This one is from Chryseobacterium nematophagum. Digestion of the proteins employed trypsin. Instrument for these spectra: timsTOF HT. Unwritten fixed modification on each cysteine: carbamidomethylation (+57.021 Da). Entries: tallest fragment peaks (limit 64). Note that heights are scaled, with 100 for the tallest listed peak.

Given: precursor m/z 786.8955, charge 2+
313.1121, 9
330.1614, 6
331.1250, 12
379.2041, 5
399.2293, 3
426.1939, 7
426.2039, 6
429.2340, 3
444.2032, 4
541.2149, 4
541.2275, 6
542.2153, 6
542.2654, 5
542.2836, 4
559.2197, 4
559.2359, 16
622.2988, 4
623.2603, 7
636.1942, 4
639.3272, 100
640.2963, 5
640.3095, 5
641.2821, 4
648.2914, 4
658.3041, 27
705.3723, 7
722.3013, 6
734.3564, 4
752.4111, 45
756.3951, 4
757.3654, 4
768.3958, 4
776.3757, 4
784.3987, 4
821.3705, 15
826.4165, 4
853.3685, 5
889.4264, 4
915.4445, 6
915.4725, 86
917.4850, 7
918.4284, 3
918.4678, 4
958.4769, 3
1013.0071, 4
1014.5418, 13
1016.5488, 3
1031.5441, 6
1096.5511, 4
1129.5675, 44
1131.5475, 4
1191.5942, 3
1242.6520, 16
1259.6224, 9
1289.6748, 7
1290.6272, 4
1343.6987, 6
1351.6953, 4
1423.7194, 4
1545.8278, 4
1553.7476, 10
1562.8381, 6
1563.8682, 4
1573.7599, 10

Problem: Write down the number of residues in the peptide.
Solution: It has 13 residues.

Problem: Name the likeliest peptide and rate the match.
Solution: NDTLDVYLPYFGR
ID confidence: 99%

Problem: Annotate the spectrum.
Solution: 639.3272: y5; 915.4725: y7; 752.4111: y6; 1129.5675: y9; 658.3041: b6; 1242.6520: y10; 559.2359: b5; 821.3705: b7; 1014.5418: y8; 331.1250: b3; 313.1121: b3-H2O; 426.1939: b4-H2O; 1343.6987: y11; 541.2275: b5-H2O; 640.2963: b6-H2O; 622.2988: y5-NH3; 641.2821: b6-NH3; 429.2340: internal TLDV

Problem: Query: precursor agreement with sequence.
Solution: From the calculated m/z, 786.8883, an error of +9.2 ppm follows.

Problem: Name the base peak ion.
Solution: Identity of m/z 639.3272: y5 - the last 5 residues (PYFGR), charge 1+.

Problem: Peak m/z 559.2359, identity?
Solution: That peak, m/z 559.2359, is b5: the first 5 residues (NDTLD), charge 1+.